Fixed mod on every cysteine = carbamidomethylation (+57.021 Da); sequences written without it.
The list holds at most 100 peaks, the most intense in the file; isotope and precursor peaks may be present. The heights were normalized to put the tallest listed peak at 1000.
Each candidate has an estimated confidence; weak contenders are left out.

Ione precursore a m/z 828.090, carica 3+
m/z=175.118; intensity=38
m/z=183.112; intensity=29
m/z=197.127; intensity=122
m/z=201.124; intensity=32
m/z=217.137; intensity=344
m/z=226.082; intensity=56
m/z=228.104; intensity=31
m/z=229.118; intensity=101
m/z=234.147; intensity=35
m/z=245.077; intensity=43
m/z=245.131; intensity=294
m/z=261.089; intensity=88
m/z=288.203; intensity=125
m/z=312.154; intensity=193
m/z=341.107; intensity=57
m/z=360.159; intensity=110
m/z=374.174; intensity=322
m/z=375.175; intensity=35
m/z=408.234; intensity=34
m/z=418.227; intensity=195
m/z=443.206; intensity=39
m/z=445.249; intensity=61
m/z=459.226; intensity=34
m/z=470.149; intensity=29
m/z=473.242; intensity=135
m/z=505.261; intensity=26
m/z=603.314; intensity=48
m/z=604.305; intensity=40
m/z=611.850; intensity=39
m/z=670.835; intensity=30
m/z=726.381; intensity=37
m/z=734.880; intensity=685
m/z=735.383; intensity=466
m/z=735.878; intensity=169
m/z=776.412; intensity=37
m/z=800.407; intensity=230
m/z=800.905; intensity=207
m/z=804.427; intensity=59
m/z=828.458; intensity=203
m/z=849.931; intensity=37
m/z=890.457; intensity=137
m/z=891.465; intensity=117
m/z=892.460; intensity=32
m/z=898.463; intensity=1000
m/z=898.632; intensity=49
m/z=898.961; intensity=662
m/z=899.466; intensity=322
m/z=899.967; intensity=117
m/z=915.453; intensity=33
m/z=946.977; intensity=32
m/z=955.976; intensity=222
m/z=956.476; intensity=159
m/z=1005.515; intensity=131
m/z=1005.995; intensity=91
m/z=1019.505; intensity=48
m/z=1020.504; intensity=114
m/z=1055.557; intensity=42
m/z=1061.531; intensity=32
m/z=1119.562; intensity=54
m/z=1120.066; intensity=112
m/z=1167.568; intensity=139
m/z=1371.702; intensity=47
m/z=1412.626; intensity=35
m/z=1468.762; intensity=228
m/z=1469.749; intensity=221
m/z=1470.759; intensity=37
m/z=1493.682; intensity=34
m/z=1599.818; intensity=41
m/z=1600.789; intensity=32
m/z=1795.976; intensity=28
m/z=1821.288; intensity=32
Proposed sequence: LMEVVDPVMPPGRPLQMSSPSSK (near certain, 99%)
Mods: none
Molecular formula: C107H180N28O33S3
Bond coverage: 13 of 22
Neutral mass: 2481.248 Da
Peaks accounted for: 234.147 -> y2, 418.227 -> y4, 505.261 -> y5, 1061.531 -> y10, 1371.702 -> y13, 1468.762 -> y14, 734.880 -> y14^2, 1599.818 -> y15, 800.407 -> y15^2, 849.931 -> y16^2, 898.463 -> y17^2, 955.976 -> y18^2, 1005.515 -> y19^2, 1119.562 -> y21^2, 245.131 -> b2, 374.174 -> b3, 473.242 -> b4, 726.381 -> y14-NH3^2, 946.977 -> y18-H2O^2, 217.137 -> a2, 445.249 -> a4, 197.127 -> internal PV, 201.124 -> internal EV-CO, 229.118 -> internal EV, 261.089 -> internal ME, 312.154 -> internal VDP, 360.159 -> internal MEV, 408.234 -> internal PPGR, 459.226 -> internal MEVV, 375.175 -> b3 13C, 735.383 -> y14^2 13C, 735.878 -> y14^2 13C2, 800.905 -> y15^2 13C, 898.961 -> y17^2 13C, 899.466 -> y17^2 13C2, 899.967 -> y17^2 13C3, 956.476 -> y18^2 13C, 1120.066 -> y21^2 13C

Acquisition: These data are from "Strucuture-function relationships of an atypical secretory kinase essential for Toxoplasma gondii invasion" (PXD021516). Taxonomy: Toxoplasma gondii GT1. The peptides come from proteins digested with trypsin. Which instrument? Q Exactive Plus.